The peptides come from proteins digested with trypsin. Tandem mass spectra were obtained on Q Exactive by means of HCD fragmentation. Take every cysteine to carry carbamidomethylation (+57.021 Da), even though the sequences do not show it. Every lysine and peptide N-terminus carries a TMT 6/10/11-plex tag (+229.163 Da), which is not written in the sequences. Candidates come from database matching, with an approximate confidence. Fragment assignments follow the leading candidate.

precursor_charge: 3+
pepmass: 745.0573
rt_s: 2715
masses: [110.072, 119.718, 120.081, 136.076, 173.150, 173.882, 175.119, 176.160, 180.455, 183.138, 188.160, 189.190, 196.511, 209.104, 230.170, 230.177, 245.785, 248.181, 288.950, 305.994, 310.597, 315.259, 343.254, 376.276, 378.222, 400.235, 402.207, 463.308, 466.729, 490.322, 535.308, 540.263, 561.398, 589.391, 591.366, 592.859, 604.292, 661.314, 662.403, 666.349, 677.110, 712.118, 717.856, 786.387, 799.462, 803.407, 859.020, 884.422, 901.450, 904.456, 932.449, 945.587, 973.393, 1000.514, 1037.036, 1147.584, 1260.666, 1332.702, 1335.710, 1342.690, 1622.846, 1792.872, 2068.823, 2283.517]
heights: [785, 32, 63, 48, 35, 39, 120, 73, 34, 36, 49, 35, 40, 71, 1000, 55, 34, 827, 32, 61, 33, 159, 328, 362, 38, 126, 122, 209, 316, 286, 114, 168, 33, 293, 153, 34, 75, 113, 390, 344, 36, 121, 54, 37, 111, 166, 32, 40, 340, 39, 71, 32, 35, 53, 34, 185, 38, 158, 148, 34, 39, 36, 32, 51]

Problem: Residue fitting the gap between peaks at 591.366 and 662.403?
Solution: The gap equals 71.037 and corresponds to alanine (A), which has a residue mass of 71.037.

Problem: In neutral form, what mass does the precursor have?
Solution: 2232.150 Da, found by subtracting 1.00728 from the m/z and multiplying the difference by 3.

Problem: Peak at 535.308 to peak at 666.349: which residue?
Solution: That is a gap of 131.041, so it matches methionine (M) (residue mass 131.040).

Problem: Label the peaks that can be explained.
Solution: 376.276 y1 +K | 463.308 y2 +S | 591.366 y3 +Q | 662.403 y4 +A | 799.462 y5 +H | 400.235 y5^2+ | 535.308 b3 +FSA | 666.349 b4 +M | 803.407 b5 +H | 402.207 b5^2+ | 932.449 b6 +E | 466.729 b6^2+ | 540.263 b7^2+ +F | 604.292 b8^2+ +Q | 661.314 b9^2+ +N | 717.856 b10^2+ +L | 786.387 b11^2+ +H | 904.456 a6 | 209.104 internal HA | 110.072 H immonium | 120.081 F immonium | 230.170 intact tag

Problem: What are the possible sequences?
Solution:
1. FSAMHEFQNLHAQSK | 99%

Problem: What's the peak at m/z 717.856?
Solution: The signal at m/z 717.856 corresponds to b10^2+, namely the first 10 residues (FSAMHEFQNL), charge 2+.

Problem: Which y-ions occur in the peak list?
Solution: y1, y2, y3, y4 and y5.

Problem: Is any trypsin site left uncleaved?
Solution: No missed sites.

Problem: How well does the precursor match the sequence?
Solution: Error in ppm: -0.7 (calculated m/z 745.0578).